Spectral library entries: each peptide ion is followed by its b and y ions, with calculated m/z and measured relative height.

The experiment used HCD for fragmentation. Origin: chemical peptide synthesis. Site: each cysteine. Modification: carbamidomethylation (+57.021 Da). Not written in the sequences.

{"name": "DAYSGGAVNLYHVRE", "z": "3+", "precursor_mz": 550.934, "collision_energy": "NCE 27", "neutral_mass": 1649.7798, "peakList": {"148.060": [4.0, "y1"], "187.071": [15.0, "b2"], "304.162": [6.0, "y2"], "350.135": [12.0, "b3"], "403.230": [6.0, "y3"], "437.167": [4.0, "b4"], "465.743": [5.0, "y7++"], "515.277": [6.0, "y8++"], "540.289": [13.0, "y4"], "550.796": [14.0, "y9++"], "579.307": [12.0, "y10++"], "607.817": [56.0, "y11++"], "651.333": [100.0, "y12++"], "703.352": [15.0, "y5"], "732.865": [39.0, "y13++"], "816.436": [5.0, "y6"], "930.479": [14.0, "y7"], "1029.548": [4.0, "y8"]}}

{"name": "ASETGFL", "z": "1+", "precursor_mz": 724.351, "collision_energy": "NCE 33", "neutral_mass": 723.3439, "peakList": {"132.102": [9.5, "y1"], "159.076": [72.6, "b2"], "279.170": [100.0, "y2"], "288.119": [59.5, "b3"], "336.192": [14.3, "y3"], "437.239": [36.9, "y4"], "446.188": [53.6, "b5"], "566.282": [7.1, "y5"], "593.257": [23.8, "b6"]}}

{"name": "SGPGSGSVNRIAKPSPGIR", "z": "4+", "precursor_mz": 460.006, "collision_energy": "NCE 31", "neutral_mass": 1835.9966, "peakList": {"145.061": [23.3, "b2"], "175.119": [11.7, "y1"], "221.642": [15.0, "y4++"], "242.114": [6.7, "b3"], "299.135": [5.0, "b4"], "313.685": [36.7, "y6++"], "345.224": [8.3, "y3"], "377.732": [5.0, "y7++"], "386.167": [3.3, "b5"], "442.277": [63.3, "y4"], "465.612": [3.3, "y13+++"], "484.620": [15.0, "y14+++"], "513.630": [31.7, "y15+++"], "529.309": [18.3, "y5"], "532.637": [100.0, "y16+++"], "564.988": [30.0, "y17+++"], "583.995": [3.3, "y18+++"], "604.865": [6.7, "y11++"], "626.362": [81.7, "y6"], "654.399": [6.7, "y12++"], "697.915": [8.3, "y13++"], "726.426": [21.7, "y14++"], "754.457": [5.0, "y7"], "769.942": [11.7, "y15++"], "798.452": [35.0, "y16++"], "825.494": [3.3, "y8"]}}

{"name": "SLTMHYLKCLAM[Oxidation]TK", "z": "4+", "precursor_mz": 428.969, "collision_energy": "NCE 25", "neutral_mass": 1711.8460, "peakList": {"147.113": [5.0, "y1"], "201.123": [14.0, "b2"], "370.177": [7.0, "y6++"], "395.196": [3.0, "y3"], "427.555": [24.0, "y10+++"], "434.225": [4.0, "y7++"], "466.233": [14.0, "y4"], "471.235": [10.0, "y11+++"], "490.767": [3.0, "y8++"], "504.917": [100.0, "y12+++"], "542.612": [18.0, "y13+++"], "572.299": [16.0, "y9++"], "579.317": [10.0, "y5"], "640.828": [36.0, "y10++"], "706.348": [6.0, "y11++"], "739.348": [10.0, "y6"], "756.872": [4.0, "y12++"], "867.443": [1.0, "y7"]}}

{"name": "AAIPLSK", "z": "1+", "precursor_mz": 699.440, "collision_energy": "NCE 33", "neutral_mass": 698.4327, "peakList": {"147.113": [4.0, "y1"], "234.145": [33.0, "y2"], "256.166": [5.0, "b3"], "347.229": [7.0, "y3"], "353.218": [8.0, "b4"], "444.282": [100.0, "y4"], "466.302": [1.0, "b5"], "557.366": [5.0, "y5"]}}